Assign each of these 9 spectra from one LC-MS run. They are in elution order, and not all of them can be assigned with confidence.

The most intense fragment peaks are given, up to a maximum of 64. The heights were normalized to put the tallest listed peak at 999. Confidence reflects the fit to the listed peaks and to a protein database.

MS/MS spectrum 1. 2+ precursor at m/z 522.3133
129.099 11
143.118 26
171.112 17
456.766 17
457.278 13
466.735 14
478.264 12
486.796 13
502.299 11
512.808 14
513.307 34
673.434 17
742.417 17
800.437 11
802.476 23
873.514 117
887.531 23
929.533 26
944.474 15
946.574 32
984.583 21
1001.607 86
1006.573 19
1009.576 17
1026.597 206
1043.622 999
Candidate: AVAEKREKL (confidence 0.90)
PTMs: none
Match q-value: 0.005
Protein: Selenoprotein H (SELENOH, Q8IZQ5)
Protein's organism: Homo sapiens
Fragment assignments:
1043.622 parent
873.514 y7
513.307 parent-H2O++
143.118 a2
802.476 y6
456.766 b8++
171.112 b2
673.434 y5
486.796 y8++

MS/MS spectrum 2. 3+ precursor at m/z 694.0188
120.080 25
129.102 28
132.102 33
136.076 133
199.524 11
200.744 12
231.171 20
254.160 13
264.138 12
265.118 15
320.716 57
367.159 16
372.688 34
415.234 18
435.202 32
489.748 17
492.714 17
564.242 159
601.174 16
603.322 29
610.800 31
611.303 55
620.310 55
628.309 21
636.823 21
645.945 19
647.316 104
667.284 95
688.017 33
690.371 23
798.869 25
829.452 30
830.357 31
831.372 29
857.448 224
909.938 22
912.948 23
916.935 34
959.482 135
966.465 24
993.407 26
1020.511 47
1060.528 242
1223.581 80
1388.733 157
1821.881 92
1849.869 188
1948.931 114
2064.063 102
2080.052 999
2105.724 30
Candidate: KKMPHINDCRRGCYFVL (confidence 0.45)
Fragment assignments:
2080.052 parent
857.448 y7
1849.869 b15
136.076 imm. Y
1948.931 b16
1821.881 a15
916.935 b15-NH3++
688.017 parent-H2O+++
132.102 y1
129.102 b2++
120.080 imm. F
966.465 b16-NH3++
690.371 b11++
231.171 y2

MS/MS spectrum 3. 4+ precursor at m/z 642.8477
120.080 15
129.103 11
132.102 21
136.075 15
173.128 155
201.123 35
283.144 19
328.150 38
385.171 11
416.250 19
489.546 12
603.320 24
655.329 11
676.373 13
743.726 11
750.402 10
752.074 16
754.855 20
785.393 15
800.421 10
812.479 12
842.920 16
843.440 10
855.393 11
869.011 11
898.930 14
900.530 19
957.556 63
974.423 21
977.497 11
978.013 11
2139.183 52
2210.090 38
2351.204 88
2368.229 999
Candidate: no peptide assigned

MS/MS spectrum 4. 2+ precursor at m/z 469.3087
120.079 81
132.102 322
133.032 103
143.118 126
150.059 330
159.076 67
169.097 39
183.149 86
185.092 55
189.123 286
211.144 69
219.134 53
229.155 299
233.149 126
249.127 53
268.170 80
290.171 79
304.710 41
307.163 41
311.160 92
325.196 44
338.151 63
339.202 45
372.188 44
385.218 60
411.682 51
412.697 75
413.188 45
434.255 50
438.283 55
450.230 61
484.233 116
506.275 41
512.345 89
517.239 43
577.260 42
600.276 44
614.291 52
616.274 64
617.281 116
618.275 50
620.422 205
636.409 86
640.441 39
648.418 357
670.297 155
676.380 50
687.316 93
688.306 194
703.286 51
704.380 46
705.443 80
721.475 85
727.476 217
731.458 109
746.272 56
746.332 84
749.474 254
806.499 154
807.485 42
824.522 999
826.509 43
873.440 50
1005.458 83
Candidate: LPSKPLLGL (confidence 0.90) / LPTPKVIGI (confidence 0.05)
PTMs: none
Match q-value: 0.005
Protein: XK-related protein 8 (XKR8, Q9H6D3)
Protein's organism: Homo sapiens
Fragment assignments under the best match:
824.522 y8
132.102 y1
189.123 y2
727.476 y7
512.345 y5
183.149 a2
636.409 b6
211.144 b2
807.485 y8-NH3
640.441 y6
Further peaks fit a co-eluting peptide: APRLPITGL, charge 2, m/z 469.30; its peaks: b2 169.097, y3 290.171, b3 325.196, b4 438.283, b6 648.418

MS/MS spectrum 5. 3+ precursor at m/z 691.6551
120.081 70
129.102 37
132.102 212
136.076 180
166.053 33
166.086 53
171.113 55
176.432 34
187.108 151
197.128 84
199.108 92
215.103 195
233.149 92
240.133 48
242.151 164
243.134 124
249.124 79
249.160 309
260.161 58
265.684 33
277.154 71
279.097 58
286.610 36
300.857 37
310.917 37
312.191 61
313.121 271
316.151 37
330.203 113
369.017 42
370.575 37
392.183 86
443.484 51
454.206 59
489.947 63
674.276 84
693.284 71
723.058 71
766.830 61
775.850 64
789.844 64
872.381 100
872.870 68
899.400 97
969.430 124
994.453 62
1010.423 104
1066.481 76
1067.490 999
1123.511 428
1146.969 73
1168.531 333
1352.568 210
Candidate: unassigned

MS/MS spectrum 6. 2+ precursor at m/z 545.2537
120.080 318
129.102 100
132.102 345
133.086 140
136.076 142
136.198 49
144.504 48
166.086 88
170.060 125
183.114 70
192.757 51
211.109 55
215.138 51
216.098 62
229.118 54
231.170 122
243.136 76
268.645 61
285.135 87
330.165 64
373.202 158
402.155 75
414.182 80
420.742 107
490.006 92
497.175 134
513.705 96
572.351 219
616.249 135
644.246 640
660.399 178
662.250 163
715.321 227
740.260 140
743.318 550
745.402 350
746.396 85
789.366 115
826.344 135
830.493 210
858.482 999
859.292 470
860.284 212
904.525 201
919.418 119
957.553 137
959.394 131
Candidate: not identified

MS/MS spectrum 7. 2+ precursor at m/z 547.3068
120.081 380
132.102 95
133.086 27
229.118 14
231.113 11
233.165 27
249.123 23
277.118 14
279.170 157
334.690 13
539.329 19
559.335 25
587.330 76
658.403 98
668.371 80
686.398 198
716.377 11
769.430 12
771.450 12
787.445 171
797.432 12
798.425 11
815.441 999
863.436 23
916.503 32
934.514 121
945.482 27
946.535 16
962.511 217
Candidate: FPRSVVEFL (confidence 0.95)
PTMs: none
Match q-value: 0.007
Protein: Pyruvate carboxylase, mitochondrial (PC, P11498)
Protein's organism: Homo sapiens
Fragment assignments:
815.441 b7
120.081 imm. F
962.511 b8
686.398 b6
787.445 a7
279.170 y2
934.514 a8
658.403 a6
132.102 y1
668.371 int(PRSVVE)
587.330 b5
945.482 b8-NH3
559.335 a5
249.123 int(EF-CO)
539.329 int(PRSVV)
946.535 y8
229.118 int(VE)
277.118 int(EF)
797.432 b7-H2O

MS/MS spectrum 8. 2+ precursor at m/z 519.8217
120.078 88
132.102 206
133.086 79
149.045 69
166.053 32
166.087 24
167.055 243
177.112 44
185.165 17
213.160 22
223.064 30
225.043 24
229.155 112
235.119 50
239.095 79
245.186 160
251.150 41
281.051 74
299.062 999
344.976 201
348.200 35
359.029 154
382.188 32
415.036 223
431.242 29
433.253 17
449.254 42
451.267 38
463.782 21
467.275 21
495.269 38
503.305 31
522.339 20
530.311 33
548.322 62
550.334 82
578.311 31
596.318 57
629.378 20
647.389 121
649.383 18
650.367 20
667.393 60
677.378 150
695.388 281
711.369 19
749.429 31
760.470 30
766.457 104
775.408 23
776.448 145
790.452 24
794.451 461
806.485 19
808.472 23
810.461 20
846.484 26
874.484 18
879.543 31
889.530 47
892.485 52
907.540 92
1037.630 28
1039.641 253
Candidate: FPHLTVVLL (confidence 0.95)
PTMs: none
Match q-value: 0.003
Protein: Dolichyl-diphosphooligosaccharide--protein glycosyltransferase subunit TMEM258 (TMEM258, P61165)
Protein's organism: Homo sapiens
Fragment assignments:
794.451 b7
695.388 b6
132.102 y1
245.186 y2
677.378 b6-H2O
776.448 b7-H2O
647.389 int(PHLTVV)
766.457 a7
907.540 b8
548.322 int(PHLTV)
667.393 a6
596.318 b5
889.530 b8-H2O
449.254 int(PHLT)
451.267 int(HLTV)
495.269 b4
348.200 b6++
382.188 b3
879.543 a8
578.311 b5-H2O
467.275 a4

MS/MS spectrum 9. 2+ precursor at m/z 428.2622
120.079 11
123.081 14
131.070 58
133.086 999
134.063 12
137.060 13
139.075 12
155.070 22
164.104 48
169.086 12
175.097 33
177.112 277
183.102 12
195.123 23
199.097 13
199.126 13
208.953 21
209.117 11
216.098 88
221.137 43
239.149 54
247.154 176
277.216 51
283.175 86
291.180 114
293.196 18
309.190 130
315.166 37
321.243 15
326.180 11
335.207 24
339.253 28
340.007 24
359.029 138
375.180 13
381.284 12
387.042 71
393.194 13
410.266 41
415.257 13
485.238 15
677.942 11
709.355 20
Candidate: no peptide assigned

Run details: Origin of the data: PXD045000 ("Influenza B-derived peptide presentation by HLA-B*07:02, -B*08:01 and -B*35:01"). Species of origin: Homo sapiens. Experimental condition: strain: C1R.B*07:02; material: B-lymphoblastoid cells; genotype: transfected with HLA-B*07:02; treatment: uninfected; extract: HLA class I peptides immunopurified with W6/32 antibody; fraction: pool 5. A protease was not used on the sample before the peptides were measured. The mass spectrometer was Q Exactive.